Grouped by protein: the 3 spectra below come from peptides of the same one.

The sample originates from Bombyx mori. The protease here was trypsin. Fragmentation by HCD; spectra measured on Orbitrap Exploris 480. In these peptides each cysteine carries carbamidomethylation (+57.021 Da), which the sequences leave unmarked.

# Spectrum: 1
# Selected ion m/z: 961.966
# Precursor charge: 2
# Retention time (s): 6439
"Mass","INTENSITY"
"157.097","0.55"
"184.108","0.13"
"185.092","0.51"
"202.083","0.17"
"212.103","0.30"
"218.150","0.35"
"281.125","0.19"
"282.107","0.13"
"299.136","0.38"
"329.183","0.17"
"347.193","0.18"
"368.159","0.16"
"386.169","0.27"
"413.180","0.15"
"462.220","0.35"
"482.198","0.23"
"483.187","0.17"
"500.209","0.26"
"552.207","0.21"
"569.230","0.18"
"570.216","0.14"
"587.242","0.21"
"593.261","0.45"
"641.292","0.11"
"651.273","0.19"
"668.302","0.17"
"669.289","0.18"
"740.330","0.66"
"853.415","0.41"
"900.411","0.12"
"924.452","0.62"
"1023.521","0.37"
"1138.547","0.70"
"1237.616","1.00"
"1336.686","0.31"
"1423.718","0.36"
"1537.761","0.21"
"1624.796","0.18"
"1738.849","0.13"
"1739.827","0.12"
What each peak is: y2 +AK (218.15), y3 +E (347.19), y4 +D (462.22), y5 +M (593.26), y6 +F (740.33), y7 +L (853.42), y8 +A (924.45), y9 +V (1023.52), y10 +D (1138.55), y11 +V (1237.62), y12 +V (1336.69), y13 +S (1423.72), y14 +N (1537.76), y15 +S (1624.80), y16 +N (1738.85), b2 +SP (185.09), b3 +N (299.14), b4 +S (386.17), b5 +N (500.21), b6 +S (587.24), b9 +VVD (900.41), y3-18 (329.18), b3-18 (281.13), b3-17 (282.11), b4-18 (368.16), b5-18 (482.20), b5-17 (483.19), b6-18 (569.23), b6-17 (570.22), b7-18 (668.30), b7-17 (669.29), a2 (157.10), internal-PN-28 (184.11), internal-NS (202.08), internal-PN (212.10), internal-PNSN (413.18)
Top hit: SPNSNSVVDVALFMDEAK
Probability: 99%

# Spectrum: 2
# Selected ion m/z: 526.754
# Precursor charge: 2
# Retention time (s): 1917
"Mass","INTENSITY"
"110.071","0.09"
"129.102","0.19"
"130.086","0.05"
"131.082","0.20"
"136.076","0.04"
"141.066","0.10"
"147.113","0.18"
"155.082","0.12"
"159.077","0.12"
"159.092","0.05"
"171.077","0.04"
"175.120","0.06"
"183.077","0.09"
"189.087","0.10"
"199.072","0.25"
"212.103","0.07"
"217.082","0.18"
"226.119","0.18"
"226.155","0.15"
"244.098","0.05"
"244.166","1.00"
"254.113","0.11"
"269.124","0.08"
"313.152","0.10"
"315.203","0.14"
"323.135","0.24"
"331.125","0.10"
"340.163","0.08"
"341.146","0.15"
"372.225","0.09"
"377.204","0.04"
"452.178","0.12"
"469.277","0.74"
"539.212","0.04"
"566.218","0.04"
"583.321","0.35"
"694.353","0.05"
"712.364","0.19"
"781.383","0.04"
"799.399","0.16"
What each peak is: y1 +K (147.11), y2 +P (244.17), y3 +A (315.20), y4 +G (372.23), y5 +P (469.28), y6 +N (583.32), y7 +E (712.36), y8 +S (799.40), b2 +[-17.0265]-QA (183.08), b3 +A (254.11), b4 +S (341.15), y1-18 (129.10), y1-17 (130.09), y2-18 (226.16), y7-18 (694.35), y8-18 (781.38), b4-18 (323.14), b5-18 (452.18), b6-18 (566.22), a2 (155.08), a3 (226.12), a4 (313.15), internal-AS-28 (131.08), internal-AS-18 (141.07), internal-AS (159.08), internal-SE-28 (189.09), internal-SE-18 (199.07), internal-NP (212.10), internal-SE (217.08), internal-NPG (269.12), internal-SEN (331.13), internal-NPGA (340.16)
Top hit: [-17.0265]-QAASENPGAPK
Probability: 99%

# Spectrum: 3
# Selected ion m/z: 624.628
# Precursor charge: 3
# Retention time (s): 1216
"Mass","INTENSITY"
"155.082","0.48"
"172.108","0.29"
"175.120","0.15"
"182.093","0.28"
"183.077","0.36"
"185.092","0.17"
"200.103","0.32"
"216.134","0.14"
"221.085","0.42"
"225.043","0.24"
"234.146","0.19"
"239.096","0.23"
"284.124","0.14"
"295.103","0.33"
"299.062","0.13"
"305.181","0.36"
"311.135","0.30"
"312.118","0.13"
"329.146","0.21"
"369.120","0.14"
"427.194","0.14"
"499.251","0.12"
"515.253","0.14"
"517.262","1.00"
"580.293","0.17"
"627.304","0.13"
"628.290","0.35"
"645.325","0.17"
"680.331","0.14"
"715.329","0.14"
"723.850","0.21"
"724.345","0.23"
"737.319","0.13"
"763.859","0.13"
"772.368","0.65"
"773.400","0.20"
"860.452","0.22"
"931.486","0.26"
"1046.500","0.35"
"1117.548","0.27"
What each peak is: y2 +SK (234.15), y3 +A (305.18), y5 +PD (517.26), y6 +Q (645.33), y8 +SK (860.45), y9 +A (931.49), y10 +D (1046.50), y11 +A (1117.55), y13^2 +NQ (680.33), y14^2 +S (723.85), y15^2 +P (772.37), b2 +QA (200.10), b3 +E (329.15), y2-18 (216.13), y5-18 (499.25), y6-18 (627.30), y6-17 (628.29), y10-17^2 (515.25), y14-17^2 (715.33), y15-17^2 (763.86), b2-18 (182.09), b2-17 (183.08), b3-18 (311.14), b3-17 (312.12), b7-18 (737.32), a2 (172.11), internal-PS (185.09), internal-PDA (284.12), internal-PSNQ (427.19)
Top hit: QAEPSNQADASKQPDASK
Probability: 99%

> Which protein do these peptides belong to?
Uncharacterized protein (101744109, A0A8R1WIC9).

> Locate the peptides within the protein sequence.
SPNSNSVVDVALFMDEAK (140-157), QAEPSNQADASKQPDASK (412-429), QAASENPGAPK (430-440).

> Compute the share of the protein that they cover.
The peptides include 47 of the 544 residues of the protein (9%).